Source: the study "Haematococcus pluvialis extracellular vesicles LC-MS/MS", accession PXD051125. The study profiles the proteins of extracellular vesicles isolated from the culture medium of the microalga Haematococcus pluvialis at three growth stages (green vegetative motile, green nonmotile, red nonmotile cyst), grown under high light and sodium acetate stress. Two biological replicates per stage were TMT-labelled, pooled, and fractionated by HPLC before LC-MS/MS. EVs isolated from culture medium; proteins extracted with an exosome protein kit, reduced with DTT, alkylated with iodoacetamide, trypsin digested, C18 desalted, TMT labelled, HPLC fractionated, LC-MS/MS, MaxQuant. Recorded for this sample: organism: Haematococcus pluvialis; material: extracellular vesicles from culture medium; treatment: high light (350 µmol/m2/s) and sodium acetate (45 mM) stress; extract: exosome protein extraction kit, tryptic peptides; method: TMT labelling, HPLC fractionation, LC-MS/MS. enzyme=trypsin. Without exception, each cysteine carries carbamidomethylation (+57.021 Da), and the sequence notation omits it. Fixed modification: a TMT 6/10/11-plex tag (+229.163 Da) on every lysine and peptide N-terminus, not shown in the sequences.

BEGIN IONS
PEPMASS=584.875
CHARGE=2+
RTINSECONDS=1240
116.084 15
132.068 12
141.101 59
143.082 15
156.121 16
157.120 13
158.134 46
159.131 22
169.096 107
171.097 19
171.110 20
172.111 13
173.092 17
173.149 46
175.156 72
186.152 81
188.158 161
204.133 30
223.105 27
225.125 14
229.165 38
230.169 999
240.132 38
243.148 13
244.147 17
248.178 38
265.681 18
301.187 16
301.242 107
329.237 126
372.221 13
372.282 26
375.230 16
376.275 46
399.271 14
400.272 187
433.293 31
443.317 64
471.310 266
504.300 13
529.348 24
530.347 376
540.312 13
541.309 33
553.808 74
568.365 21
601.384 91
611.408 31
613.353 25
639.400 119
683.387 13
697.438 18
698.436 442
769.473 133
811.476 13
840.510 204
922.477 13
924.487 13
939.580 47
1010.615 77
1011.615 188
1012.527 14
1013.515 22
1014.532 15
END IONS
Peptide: VAAPAPGK
How sure: 99%
Theoretical neutral mass: 1167.7381 Da; Share of listed intensity explained: 71%; Order taken from the database: none
Assigned peaks: 141.10 -> internal AP-CO; 143.08 -> internal AA; 169.10 -> internal AP; 230.17 -> cleaved tag; 240.13 -> internal AAP; 301.24 -> a1+; 329.24 -> b1+; 372.28 -> a2+; 376.28 -> y1+; 400.27 -> b2+; 433.29 -> y2+; 443.32 -> a3+; 471.31 -> b3+; 530.35 -> y3+; 568.37 -> b4+; 601.38 -> y4+; 611.41 -> a5+; 639.40 -> b5+; 698.44 -> y5+; 769.47 -> y6+; 840.51 -> y7+